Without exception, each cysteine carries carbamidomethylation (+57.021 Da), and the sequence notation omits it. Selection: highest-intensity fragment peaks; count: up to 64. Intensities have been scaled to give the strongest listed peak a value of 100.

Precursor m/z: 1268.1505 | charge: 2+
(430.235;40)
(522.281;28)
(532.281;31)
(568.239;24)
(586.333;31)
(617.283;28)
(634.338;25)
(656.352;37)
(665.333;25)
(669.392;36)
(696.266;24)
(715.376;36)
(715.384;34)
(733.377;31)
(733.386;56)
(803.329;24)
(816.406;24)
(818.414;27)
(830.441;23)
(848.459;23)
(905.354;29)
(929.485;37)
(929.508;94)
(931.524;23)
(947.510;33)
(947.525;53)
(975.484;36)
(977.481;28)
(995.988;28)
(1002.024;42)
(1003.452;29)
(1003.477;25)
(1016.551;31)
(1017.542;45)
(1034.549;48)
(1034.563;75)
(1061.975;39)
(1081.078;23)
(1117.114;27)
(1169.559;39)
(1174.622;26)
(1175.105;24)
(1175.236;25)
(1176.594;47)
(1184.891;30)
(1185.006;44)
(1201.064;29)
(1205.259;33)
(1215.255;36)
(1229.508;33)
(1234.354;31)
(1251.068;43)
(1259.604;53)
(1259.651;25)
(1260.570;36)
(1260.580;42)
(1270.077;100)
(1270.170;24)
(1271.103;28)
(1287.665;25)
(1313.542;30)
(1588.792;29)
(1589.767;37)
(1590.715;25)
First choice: ALGQYTVTISPASCSNVVTGVWPK, 0.60
Measured neutral mass: 2534.286 Da
Assigned peaks:
| m/z | ion |
|---|---|
| 586.33 | y5+ |
| 1588.79 | y15+ |
| 1002.02 | y19++ |
| 733.39 | b7+ |
| 947.53 | b9+ |
| 1034.55 | b10+ |
| 617.28 | b6-NH3+ |
| 715.38 | b7-H2O+ |
| 929.51 | b9-H2O+ |
| 1016.55 | b10-H2O+ |
| 1017.54 | b10-NH3+ |
| 1259.65 | precursor-NH3++ |

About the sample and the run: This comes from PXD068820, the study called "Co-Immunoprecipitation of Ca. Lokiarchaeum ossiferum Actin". The sample was taken from Candidatus Lokiarchaeum ossiferum. Sample details: material: formaldehyde-crosslinked cell lysate; treatment: IgG beads (control); extract: immunoprecipitation, on-bead digest. The enzyme used for digestion was trypsin. Measured on timsTOF HT.